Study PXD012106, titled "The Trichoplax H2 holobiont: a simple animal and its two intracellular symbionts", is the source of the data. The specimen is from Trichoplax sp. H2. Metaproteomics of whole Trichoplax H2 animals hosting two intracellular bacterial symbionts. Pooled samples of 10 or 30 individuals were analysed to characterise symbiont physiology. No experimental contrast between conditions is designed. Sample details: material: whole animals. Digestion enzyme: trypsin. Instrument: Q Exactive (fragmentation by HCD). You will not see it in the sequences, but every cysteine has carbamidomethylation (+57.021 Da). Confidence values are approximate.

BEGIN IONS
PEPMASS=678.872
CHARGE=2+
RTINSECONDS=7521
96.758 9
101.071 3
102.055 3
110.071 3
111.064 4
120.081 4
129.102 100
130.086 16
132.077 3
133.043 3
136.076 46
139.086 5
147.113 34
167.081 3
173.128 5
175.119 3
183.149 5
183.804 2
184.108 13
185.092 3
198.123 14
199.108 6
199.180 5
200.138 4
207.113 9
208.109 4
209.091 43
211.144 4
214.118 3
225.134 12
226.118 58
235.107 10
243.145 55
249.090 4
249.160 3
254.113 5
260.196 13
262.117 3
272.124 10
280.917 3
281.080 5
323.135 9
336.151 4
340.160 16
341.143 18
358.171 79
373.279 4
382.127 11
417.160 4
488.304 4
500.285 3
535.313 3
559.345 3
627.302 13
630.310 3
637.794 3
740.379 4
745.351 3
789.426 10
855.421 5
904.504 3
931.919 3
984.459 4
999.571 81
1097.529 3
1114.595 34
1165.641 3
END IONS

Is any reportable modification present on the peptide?
No modifications to list.

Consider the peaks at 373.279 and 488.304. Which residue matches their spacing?
The interval measures 115.025 and matches aspartate (D), residue mass 115.027.

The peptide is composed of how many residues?
12 residues in total.

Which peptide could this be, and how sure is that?
NKDPITEADIIK [0.99]

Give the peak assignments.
{"Imm-E": 102.055, "y1-H2O": 129.102, "y1-NH3": 130.086, "y1": 147.113, "int PI-CO": 183.149, "int PI": 211.144, "b2-H2O": 225.134, "b2-NH3": 226.118, "b2": 243.145, "y2": 260.196, "b3-H2O": 340.160, "b3-NH3": 341.143, "b3": 358.171, "y3": 373.279, "int TEAD": 417.160, "y4": 488.304, "y9²⁺": 500.285, "y5": 559.345, "y7": 789.426, "b9": 984.459, "y9": 999.571, "b10": 1097.529, "y10": 1114.595}

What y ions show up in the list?
y1, y2, y3, y4, y5, y7, y9 and y10.

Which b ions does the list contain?
b2, b3, b9 and b10.

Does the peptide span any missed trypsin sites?
Number missed: 1, directly after K2.

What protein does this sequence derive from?
Lipoxygenase domain-containing protein (TRIADDRAFT_50085, B3RT70, Trichoplax adhaerens), residues 561 to 572.